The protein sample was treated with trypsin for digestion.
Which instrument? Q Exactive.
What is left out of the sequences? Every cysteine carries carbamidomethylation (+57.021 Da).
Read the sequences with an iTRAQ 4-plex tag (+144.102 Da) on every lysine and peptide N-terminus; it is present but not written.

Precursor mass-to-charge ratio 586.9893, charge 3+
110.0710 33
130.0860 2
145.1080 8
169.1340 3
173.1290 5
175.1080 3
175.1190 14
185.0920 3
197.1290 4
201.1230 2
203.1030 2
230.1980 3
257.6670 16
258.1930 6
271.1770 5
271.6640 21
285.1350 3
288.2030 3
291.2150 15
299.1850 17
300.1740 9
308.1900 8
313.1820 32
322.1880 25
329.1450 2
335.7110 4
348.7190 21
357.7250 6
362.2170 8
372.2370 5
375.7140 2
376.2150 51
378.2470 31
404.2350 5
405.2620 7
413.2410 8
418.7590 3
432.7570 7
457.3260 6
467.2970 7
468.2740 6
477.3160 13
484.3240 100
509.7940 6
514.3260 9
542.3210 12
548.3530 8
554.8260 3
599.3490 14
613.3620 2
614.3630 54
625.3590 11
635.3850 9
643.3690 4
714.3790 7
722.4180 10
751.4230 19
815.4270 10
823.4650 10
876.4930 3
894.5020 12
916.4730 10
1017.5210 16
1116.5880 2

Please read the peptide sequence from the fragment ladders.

With a charge of 3+, the precursor at m/z 586.9893 amounts to 1757.946 Da as a neutral molecule.

Beginning at water plus a proton (19.018), read the y ions from the C-terminus:
y1 175.1190: +156.1012 = R
y2 288.2030: +113.0840 = L/I
y4 484.3240: +196.1210 = a gap consistent with P + V
y5 599.3490: +115.0250 = D
y6 714.3790: +115.0300 = D
y7 815.4270: +101.0480 = T
y8 916.4730: +101.0460 = T
y9 1017.5210: +101.0480 = T
y10 1116.5880: +99.0670 = V
Gap from the last y ion to MH+: 642.37 = a gap of unknown composition

b ladder, read from the N-terminal end, beginning with a proton (1.007):
b1 258.1930: +257.1857 = L/I with the terminal +144.10
b2 405.2620: +147.0690 = F
b3 542.3210: +137.0590 = H
b4 643.3690: +101.0480 = T

Result: LFHTVTTTDD[gap 196.1210]LR, incomplete where a mass is shown. L = Leu or Ile.

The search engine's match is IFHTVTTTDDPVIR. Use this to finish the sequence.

PV accounts for the 196.1210 gap (calc. 196.121).
Peptide mass: 1757.943 Da (calculated).

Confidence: confident, 99%
Peak labels: 110.0710 [imm(H)]; 145.1080 [cleaved tag]; 169.1340 [internal PV-CO]; 173.1290 [internal TV-CO]; 175.1080 [internal TT-CO]; 175.1190 [y_1]; 185.0920 [internal TT-H2O]; 197.1290 [internal PV]; 201.1230 [internal TV]; 203.1030 [internal TT]; 230.1980 [a_1]; 258.1930 [b_1]; 271.1770 [y_2-NH3]; 271.6640 [b_3^2+]; 285.1350 [internal FH]; 288.2030 [y_2]; 313.1820 [b_4-H2O^2+]; 322.1880 [b_4^2+]; 405.2620 [b_2]; 413.2410 [b_6-H2O^2+]; 467.2970 [y_4-NH3]; 484.3240 [y_4]; 514.3260 [a_3]; 542.3210 [b_3]; 599.3490 [y_5]; 625.3590 [b_4-H2O]; 643.3690 [b_4]; 714.3790 [y_6]; 815.4270 [y_7]; 916.4730 [y_8]; 1017.5210 [y_9]; 1116.5880 [y_10]